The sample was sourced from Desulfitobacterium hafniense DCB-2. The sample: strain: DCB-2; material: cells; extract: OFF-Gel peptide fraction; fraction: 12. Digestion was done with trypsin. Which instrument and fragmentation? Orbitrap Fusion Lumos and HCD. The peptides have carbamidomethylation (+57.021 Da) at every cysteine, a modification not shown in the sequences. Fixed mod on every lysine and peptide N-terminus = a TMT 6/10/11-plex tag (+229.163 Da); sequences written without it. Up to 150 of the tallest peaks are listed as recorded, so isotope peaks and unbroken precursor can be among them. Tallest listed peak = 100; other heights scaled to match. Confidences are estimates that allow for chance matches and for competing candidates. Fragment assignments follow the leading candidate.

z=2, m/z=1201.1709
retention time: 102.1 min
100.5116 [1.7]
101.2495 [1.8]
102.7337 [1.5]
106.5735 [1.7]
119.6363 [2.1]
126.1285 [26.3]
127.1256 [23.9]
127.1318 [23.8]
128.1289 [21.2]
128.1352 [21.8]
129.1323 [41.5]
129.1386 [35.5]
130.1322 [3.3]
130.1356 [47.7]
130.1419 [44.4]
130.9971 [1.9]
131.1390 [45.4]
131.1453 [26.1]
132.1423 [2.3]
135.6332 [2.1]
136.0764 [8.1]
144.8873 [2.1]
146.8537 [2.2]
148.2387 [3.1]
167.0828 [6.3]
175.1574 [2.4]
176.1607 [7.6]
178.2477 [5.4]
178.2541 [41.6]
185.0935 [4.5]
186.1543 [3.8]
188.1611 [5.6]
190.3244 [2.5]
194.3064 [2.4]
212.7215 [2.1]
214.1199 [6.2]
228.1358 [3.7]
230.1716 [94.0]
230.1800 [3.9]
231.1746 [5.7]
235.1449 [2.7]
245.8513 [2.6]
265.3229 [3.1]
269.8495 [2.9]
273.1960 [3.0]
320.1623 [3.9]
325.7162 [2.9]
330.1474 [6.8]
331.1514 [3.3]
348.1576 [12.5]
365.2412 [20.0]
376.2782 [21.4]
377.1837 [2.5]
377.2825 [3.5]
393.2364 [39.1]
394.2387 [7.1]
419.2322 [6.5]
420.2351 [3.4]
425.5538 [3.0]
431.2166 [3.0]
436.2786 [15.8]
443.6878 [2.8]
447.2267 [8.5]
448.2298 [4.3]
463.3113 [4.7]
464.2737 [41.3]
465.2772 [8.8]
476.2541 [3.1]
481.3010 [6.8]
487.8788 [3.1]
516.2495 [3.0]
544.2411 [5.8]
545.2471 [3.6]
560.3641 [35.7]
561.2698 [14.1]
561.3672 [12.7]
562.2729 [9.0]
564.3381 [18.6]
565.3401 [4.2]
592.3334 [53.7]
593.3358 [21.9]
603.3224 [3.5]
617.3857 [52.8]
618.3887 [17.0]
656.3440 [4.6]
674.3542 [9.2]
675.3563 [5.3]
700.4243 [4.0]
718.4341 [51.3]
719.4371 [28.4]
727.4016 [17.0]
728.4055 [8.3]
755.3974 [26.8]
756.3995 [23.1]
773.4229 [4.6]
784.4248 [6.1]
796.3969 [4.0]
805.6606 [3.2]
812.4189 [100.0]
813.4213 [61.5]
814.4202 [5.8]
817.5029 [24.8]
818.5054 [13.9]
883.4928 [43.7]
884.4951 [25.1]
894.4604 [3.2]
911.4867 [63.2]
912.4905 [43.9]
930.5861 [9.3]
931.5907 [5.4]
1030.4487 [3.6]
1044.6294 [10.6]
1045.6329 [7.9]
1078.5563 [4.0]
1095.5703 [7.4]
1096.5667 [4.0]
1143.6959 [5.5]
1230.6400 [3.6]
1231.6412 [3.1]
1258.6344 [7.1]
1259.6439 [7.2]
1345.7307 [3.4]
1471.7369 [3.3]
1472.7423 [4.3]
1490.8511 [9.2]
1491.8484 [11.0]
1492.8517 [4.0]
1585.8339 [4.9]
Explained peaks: 126.1285 tag reporter | 127.1256 tag reporter | 127.1318 tag reporter | 128.1289 tag reporter | 128.1352 tag reporter | 129.1323 tag reporter | 129.1386 tag reporter | 130.1322 tag reporter | 130.1356 tag reporter | 130.1419 tag reporter | 131.1390 tag reporter | 131.1453 tag reporter | 132.1423 tag reporter isotope | 136.0764 imm. Y | 167.0828 int(PS-18) | 185.0935 int(PS) | 214.1199 int(VN) | 228.1358 int(NI) | 230.1716 cleaved tag | 231.1746 cleaved tag isotope | 320.1623 int(YGV) | 330.1474 int(PSY-18) | 331.1514 int(PSY-18) isotope | 348.1576 int(PSY) | 365.2412 a1 | 376.2782 y1 | 377.1837 int(YVN) | 377.2825 y1 isotope | 393.2364 b1 | 394.2387 b1 isotope | 436.2786 a2 | 447.2267 int(VPSY) | 448.2298 int(VPSY) isotope | 463.3113 y2 | 464.2737 b2 | 465.2772 b2 isotope | 560.3641 y3 | 561.2698 int(PSYVN) | 561.3672 y3 isotope | 562.2729 int(PSYVN) isotope | 564.3381 a3 | 565.3401 a3 isotope | 592.3334 b3 | 593.3358 b3 isotope | 617.3857 y4 | 618.3887 y4 isotope | 674.3542 int(PSYVNI) | 675.3563 int(PSYVNI) isotope | 700.4243 y5-18 | 718.4341 y5 | 719.4371 y5 isotope | 727.4016 a4 | 728.4055 a4 isotope | 755.3974 b4 | 756.3995 b4 isotope | 784.4248 a5 | 812.4189 b5 | 813.4213 b5 isotope | 814.4202 b5 2nd isotope | 817.5029 y6 | 818.5054 y6 isotope | 883.4928 a6 | 884.4951 a6 isotope | 894.4604 b6-17 | 911.4867 b6 | 912.4905 b6 isotope | 930.5861 y7 | 931.5907 y7 isotope | 1044.6294 y8 | 1045.6329 y8 isotope | 1078.5563 b8-17 | 1095.5703 b8 | 1096.5667 b8 isotope | 1143.6959 y9 | 1230.6400 a9 | 1231.6412 a9 isotope | 1258.6344 b9 | 1259.6439 b9 isotope | 1490.8511 y12 | 1491.8484 y12 isotope | 1492.8517 y12 2nd isotope
Leading candidate: YAQYGVPSYVNIVTGPSK
Confidence: 0.99
Modifications: only the fixed ones
Formula: C106[13C]8H175N23[15N]2O31
Calculated monoisotopic mass: 2400.3095 Da
Error: +7.4 ppm
Backbone bonds with an ion: 16 of 17
Source protein: 4Fe-4S ferredoxin-type domain-containing protein (Dhaf_2910, B8FYL0)
Protein's organism: Desulfitobacterium hafniense
Precursor neutral mass: 2400.327 Da